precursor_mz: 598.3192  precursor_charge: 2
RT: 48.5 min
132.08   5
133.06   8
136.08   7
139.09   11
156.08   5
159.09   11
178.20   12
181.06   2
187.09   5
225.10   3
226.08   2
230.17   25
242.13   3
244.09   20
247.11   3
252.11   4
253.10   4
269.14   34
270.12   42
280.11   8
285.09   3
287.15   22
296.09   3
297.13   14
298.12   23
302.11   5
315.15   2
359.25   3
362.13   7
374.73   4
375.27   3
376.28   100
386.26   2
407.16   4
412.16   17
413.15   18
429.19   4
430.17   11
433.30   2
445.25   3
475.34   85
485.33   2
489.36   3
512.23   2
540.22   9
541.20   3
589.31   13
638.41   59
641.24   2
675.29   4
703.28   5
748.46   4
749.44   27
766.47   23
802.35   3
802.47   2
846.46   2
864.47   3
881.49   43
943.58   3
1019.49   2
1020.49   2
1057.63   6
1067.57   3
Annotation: [(136.08, "Imm-Y"), (159.09, "Imm-W"), (230.17, "tag ion"), (244.09, "internal DQ"), (287.15, "a2"), (297.13, "b2-H2O"), (298.12, "b2-NH3"), (302.11, "internal WD"), (315.15, "b2"), (359.25, "y1-NH3"), (376.28, "y1"), (407.16, "internal DQY"), (412.16, "b3-H2O"), (413.15, "b3-NH3"), (430.17, "b3"), (475.34, "y2"), (540.22, "b4-H2O"), (541.20, "b4-NH3"), (589.31, "parent-H2O++"), (638.41, "y3"), (703.28, "b5-H2O"), (748.46, "y4-H2O"), (749.44, "y4-NH3"), (766.47, "y4"), (802.35, "b6-H2O"), (864.47, "y5-NH3"), (881.49, "y5"), (1067.57, "y6")]
Putative peptide: QWDQYVK[+229.1629] (0.99)
Modifications: a TMT 6/10/11-plex tag on K7
Monoisotopic mass: 1194.6236 Da
Mass error: +0.2 ppm
Intensity explained: 72%
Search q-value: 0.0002
Source protein: Phosphatidylcholine transfer protein (Pctp, P53808)
Location: 80-86
Species: Mus musculus

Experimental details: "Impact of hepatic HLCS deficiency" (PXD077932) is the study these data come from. Sample source (organism): Mus musculus. Sample details: run type: fraction series; material: liver; genotype: Hlcs floxed; time: 24 h fasted; tmt mix: eGFP-injected control and iCre-injected Hlcs liver knockout; fraction: 18. The protein sample was treated with trypsin for digestion. Recorded with HCD fragmentation (instrument: Orbitrap Fusion Lumos).